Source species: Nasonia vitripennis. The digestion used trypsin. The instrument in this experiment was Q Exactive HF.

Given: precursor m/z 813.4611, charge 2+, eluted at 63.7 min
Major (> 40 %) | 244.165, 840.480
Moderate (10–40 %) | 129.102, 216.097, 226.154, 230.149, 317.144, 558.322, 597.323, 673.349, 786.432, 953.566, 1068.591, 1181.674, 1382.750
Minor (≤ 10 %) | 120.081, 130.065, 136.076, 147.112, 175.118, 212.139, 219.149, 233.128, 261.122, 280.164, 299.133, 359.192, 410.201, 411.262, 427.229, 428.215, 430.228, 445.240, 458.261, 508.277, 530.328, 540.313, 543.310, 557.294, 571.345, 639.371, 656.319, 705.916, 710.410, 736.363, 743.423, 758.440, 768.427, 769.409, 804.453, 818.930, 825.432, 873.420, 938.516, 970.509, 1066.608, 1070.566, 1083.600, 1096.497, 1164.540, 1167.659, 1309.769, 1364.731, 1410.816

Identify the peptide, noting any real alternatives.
{"TNTKIDIPSILADPK": 0.99}

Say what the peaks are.
147.112	y1
244.165	y2
359.192	y3
430.228	y4
543.310	y5
743.423	y7
840.480	y8
953.566	y9
1068.591	y10
1181.674	y11
1309.769	y12
1410.816	y13
705.916	y13²⁺
216.097	b2
317.144	b3
445.240	b4
558.322	b5
673.349	b6
786.432	b7
970.509	b9
1083.600	b10
1382.750	b13
129.102	y1-H2O
226.154	y2-H2O
639.371	y6-NH3
299.133	b3-H2O
427.229	b4-H2O
428.215	b4-NH3
540.313	b5-H2O
656.319	b6-NH3
768.427	b7-H2O
769.409	b7-NH3
1364.731	b13-H2O
530.328	a5
758.440	a7
804.453	precursor-H2O²⁺
212.139	internal TK-H2O
230.149	internal TK
411.262	internal IPSI
458.261	internal TKID
597.323	internal PSILAD

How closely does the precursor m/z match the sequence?
That is an error of +2.5 ppm, since the calculated m/z is 813.4591.

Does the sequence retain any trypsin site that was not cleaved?
Yes, 1: after K4.